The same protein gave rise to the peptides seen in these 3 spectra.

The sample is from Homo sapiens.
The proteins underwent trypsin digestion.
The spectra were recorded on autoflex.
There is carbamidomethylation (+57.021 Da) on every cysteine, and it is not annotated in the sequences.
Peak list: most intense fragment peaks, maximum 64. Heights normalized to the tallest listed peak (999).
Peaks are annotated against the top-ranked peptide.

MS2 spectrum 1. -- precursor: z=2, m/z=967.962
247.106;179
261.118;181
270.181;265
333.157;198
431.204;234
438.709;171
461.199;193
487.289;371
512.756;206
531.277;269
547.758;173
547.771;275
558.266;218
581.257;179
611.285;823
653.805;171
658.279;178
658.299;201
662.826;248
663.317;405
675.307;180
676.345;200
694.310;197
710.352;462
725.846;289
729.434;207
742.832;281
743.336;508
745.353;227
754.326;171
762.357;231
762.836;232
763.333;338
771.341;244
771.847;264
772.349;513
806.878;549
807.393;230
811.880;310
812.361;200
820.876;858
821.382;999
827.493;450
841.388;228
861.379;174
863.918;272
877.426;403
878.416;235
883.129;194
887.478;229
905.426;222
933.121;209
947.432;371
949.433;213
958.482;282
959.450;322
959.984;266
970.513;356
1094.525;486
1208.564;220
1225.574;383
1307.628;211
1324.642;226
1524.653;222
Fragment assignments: 611.285 = y5, 710.352 = y6 +V, 841.388 = y7 +M, 438.709 = b8 2+, 1094.525 = b10 +AF, 547.771 = b10 2+, 1225.574 = b11 +M, 1324.642 = b12 +V, 662.826 = b12 2+, 742.832 = b13 2+ +C, 771.341 = b14 2+ +G, 820.876 = b15 2+ +V, 877.426 = b16 2+ +L, 745.353 = b7-NH3, 1208.564 = b11-NH3, 1307.628 = b12-NH3, 653.805 = b12-H2O 2+, 1524.653 = b14-NH3, 762.357 = b14-H2O 2+, 762.836 = b14-NH3 2+, 811.880 = b15-H2O 2+, 812.361 = b15-NH3 2+, 959.450 = precursor-NH3 2+, 270.181 = int. GVL, 333.157 = int. NAF, 763.333 = b14-NH3 2+ isotope, 771.847 = b14 2+ isotope, 821.382 = b15 2+ isotope
Best hit: QYKPSASNAFMVCGVLY
How sure: high

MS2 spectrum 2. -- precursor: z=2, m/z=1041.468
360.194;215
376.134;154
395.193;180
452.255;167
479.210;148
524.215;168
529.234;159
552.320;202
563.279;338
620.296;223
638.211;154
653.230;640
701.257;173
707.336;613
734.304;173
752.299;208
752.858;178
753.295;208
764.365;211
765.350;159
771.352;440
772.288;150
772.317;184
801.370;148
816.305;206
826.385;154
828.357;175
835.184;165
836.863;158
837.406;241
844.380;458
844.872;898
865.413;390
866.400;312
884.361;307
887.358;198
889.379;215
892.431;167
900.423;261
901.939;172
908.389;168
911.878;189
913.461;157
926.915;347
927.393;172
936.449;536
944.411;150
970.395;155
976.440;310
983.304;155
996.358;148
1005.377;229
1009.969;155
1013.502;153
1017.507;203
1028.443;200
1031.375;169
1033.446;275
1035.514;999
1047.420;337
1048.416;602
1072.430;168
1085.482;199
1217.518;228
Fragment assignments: 395.193 = y3 +YVN, 884.361 = y7, 1047.420 = y8 +Y, 1217.518 = y10 +AV, 563.279 = b5, 620.296 = b6 +G, 707.336 = b7 +S, 764.365 = b8 +G, 865.413 = b9 +T, 936.449 = b10 +A, 1035.514 = b11 +V, 524.215 = y4-H2O, 753.295 = y6-NH3, 360.194 = b3-H2O, 1017.507 = b11-H2O, 837.406 = a9
Best hit: ITYGQGSGTAVYNNNM[Oxidation]YVN
How sure: high

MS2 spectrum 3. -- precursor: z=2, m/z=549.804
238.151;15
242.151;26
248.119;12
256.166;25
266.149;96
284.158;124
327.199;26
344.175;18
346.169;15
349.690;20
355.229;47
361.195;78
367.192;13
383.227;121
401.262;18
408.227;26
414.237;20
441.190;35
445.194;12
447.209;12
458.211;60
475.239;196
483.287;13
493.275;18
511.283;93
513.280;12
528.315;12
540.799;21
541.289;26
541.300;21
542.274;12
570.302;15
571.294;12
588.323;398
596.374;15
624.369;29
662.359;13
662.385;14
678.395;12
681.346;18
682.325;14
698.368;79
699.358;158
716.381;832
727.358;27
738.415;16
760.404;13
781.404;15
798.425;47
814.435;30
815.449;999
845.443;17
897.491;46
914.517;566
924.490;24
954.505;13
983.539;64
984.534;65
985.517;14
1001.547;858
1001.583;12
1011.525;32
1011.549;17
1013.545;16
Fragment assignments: 361.195 = y2 +WR, 475.239 = y3 +N, 588.323 = y4 +L, 716.381 = y5 +Q, 815.449 = y6 +V, 408.227 = y6 2+, 914.517 = y7 +V, 1001.547 = y8 +S, 284.158 = b3 +PSV, 383.227 = b4 +V, 511.283 = b5 +Q, 624.369 = b6 +L, 738.415 = b7 +N, 924.490 = b8 +W, 458.211 = y3-NH3, 571.294 = y4-NH3, 699.358 = y5-NH3, 798.425 = y6-NH3, 897.491 = y7-NH3, 983.539 = y8-H2O, 266.149 = b3-H2O, 493.275 = b5-H2O, 256.166 = a3, 355.229 = a4, 483.287 = a5, 596.374 = a6, 540.799 = precursor-H2O 2+, 541.289 = precursor-NH3 2+, 327.199 = int. VVQ, 541.300 = precursor-H2O 2+ isotope, 984.534 = y8-H2O isotope
Best hit: PSVVQLNWR
How sure: high

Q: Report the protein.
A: Olfactomedin-4 (OLFM4, Q6UX06).

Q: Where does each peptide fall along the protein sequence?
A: PSVVQLNWR (257-265), ITYGQGSGTAVYNNNMYVN (323-341), QYKPSASNAFMVCGVLY (425-441).

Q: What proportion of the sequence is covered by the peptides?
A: Residues covered: 45; residues in the protein: 510; coverage: 9%.